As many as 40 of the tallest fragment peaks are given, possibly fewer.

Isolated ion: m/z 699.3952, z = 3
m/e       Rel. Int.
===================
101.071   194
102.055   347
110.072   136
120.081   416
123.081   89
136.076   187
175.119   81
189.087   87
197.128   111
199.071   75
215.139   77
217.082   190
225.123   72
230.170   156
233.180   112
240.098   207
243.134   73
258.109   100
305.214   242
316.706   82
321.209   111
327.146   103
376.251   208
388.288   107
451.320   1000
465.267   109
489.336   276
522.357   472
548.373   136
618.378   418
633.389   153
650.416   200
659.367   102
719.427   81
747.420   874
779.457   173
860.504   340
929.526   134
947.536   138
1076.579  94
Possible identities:
1. [+304.2071]-ALEELSEQLEQAK[+304.2071]: 99%
PTMs: a TMTpro tag on the N-terminus and a TMTpro tag on K13
Theoretical neutral mass: 2095.1658 Da
Precursor mass error: -1.0 ppm
Intensity explained: 75%
Bonds covered: 11 of 12
Measured neutral mass: 2095.164 Da
Termini: one end was not made by the enzyme
Fragment assignments: 451.320 y_1, 522.357 y_2, 650.416 y_3, 779.457 y_4, 376.251 b_1, 489.336 b_2, 618.378 b_3, 747.420 b_4, 860.504 b_5, 947.536 b_6, 1076.579 b_7, 633.389 y_3-NH3, 929.526 b_6-H2O, 719.427 a_4, 189.087 int SE-CO, 199.071 int SE-H2O, 215.139 int LE-CO, 217.082 int SE, 225.123 int LE-H2O, 240.098 int EQ-H2O, 243.134 int LE, 258.109 int EQ, 101.071 Q immonium, 102.055 E immonium, 305.214 whole tag

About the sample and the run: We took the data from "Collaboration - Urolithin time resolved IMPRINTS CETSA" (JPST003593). Sample source (organism): Homo sapiens. The sample: strain: HEK293; material: cells; fraction: 8. Proteolysis was carried out with trypsin. Mass spectrometer: Q Exactive. Fragmentation method: HCD.